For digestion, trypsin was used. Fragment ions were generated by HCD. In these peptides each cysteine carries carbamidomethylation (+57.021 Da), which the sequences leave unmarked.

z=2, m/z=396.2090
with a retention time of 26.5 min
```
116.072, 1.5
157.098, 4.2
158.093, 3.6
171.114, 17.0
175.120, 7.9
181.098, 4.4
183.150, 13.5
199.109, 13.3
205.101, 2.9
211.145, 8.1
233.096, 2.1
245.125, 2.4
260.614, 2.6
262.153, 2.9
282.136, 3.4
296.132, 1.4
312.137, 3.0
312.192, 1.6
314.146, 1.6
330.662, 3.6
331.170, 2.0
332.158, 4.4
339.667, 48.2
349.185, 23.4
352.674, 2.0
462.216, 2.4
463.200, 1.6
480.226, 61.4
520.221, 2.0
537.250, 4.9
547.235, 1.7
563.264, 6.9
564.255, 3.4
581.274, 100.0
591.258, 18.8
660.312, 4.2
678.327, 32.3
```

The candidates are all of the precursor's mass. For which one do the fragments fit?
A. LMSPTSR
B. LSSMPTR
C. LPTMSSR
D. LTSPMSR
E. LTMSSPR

C fits best. How many b and y ions match? 5 for A, 3 for B, 9 for C, 4 for D and 3 for E.

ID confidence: near certain, 99%
Peak labels:
- 158.093: y1-NH3
- 171.114: int. PT-CO
- 175.120: y1
- 181.098: int. PT-H2O
- 183.150: a2
- 199.109: int. PT
- 205.101: int. TM-CO
- 211.145: b2
- 233.096: int. TM
- 245.125: y2-NH3
- 262.153: y2
- 282.136: y5-H2O++
- 312.192: b3
- 330.662: y6-H2O++
- 332.158: y3-NH3
- 339.667: y6++
- 349.185: y3
- 462.216: y4-H2O
- 463.200: y4-NH3
- 480.226: y4
- 563.264: y5-H2O
- 581.274: y5
- 660.312: y6-H2O
- 678.327: y6